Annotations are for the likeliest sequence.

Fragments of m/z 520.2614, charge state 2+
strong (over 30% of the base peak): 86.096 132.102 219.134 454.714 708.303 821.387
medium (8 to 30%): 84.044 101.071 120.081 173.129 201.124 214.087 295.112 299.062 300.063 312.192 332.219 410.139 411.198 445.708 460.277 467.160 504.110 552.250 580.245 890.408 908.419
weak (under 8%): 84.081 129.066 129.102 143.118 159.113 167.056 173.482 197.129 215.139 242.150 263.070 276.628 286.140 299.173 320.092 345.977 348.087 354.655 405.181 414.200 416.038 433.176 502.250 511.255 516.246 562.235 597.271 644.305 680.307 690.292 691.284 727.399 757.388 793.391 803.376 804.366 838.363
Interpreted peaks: 132.102 -> y1+ +L, 219.134 -> y2+ +S, 332.219 -> y3+ +I, 460.277 -> y4+ +Q, 295.112 -> b2+ +FM[Oxidation], 410.139 -> b3+ +D, 467.160 -> b4+ +G, 580.245 -> b5+ +I, 708.303 -> b6+ +Q, 821.387 -> b7+ +I, 908.419 -> b8+ +S, 201.124 -> y2-H2O+, 727.399 -> y7-H2O+, 516.246 -> b5-CH4SO+, 562.235 -> b5-H2O+, 644.305 -> b6-CH4SO+, 690.292 -> b6-H2O+, 757.388 -> b7-CH4SO+, 803.376 -> b7-H2O+, 804.366 -> b7-NH3+, 890.408 -> b8-H2O+, 552.250 -> a5+, 680.307 -> a6+, 793.391 -> a7+, 511.255 -> p-H2O++, 242.150 -> internal IQ, 263.070 -> internal M[Oxidation]D, 286.140 -> internal DGI, 299.173 -> internal GIQ, 320.092 -> internal M[Oxidation]DG, 414.200 -> internal DGIQ, 433.176 -> internal M[Oxidation]DGI, 84.044 -> Q-NH3 immonium, 86.096 -> L/I immonium, 101.071 -> Q immonium, 120.081 -> F immonium
Assignment: FM[Oxidation]DGIQISL [near certain]
Modified residues: oxidation on M2
Chemical formula: C46H74N10O15S
Theoretical neutral mass: 1038.5056 Da
Mass error: +2.6 ppm
Intensity explained: 70%
Backbone bonds with an ion: 7 of 8
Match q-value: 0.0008
Protein: Rho-related GTP-binding protein RhoH (RHOH, Q15669)
Organism: Homo sapiens
Neutral mass: 1038.508 Da
Residues whose order the peaks leave open: F1-M2

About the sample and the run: The sample was taken from Homo sapiens. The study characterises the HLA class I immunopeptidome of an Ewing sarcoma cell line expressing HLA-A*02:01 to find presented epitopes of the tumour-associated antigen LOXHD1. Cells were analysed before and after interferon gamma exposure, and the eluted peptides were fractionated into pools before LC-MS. Proteolytic digestion was not part of the sample preparation. Acquisition: HCD on Orbitrap Fusion.